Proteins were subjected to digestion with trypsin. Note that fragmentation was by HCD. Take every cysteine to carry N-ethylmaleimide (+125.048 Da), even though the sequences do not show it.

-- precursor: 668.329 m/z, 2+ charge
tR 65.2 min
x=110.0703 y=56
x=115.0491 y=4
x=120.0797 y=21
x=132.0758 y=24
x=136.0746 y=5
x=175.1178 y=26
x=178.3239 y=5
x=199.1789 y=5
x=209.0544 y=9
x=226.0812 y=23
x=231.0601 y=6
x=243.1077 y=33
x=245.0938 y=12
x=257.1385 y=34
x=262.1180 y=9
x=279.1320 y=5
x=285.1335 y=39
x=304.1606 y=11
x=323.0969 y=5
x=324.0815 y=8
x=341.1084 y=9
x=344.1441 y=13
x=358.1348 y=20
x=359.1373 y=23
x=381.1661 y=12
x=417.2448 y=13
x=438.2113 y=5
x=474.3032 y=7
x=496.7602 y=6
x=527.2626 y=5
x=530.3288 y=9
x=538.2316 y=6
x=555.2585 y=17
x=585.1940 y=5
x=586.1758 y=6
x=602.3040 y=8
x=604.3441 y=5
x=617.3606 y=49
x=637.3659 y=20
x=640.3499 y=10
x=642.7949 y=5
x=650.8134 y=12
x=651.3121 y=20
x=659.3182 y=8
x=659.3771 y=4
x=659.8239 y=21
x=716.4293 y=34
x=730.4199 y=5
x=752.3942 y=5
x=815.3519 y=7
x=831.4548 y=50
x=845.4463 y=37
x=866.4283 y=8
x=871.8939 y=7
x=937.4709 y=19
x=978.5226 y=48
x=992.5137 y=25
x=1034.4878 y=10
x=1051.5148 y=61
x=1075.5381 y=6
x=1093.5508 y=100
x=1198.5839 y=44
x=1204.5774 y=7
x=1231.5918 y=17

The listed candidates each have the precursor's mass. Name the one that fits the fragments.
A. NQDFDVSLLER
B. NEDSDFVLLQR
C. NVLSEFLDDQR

Final answer: A, NQDFDVSLLER. Tally of matched b and y ions: 11 for A, 1 for B and 1 for C.

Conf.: 0.99
Explained peaks: imm. F at 120.0797 | y(1) at 175.1178 | b(2)-NH3 at 226.0812 | b(2) at 243.1077 | y(2) at 304.1606 | b(3)-NH3 at 341.1084 | b(3) at 358.1348 | y(3) at 417.2448 | y(4) at 530.3288 | y(10)-H2O 2+ at 602.3040 | y(5) at 617.3606 | prec-H2O 2+ at 659.3182 | y(6) at 716.4293 | y(7) at 831.4548 | y(8) at 978.5226 | y(9)-H2O at 1075.5381 | y(9) at 1093.5508 | y(10)-NH3 at 1204.5774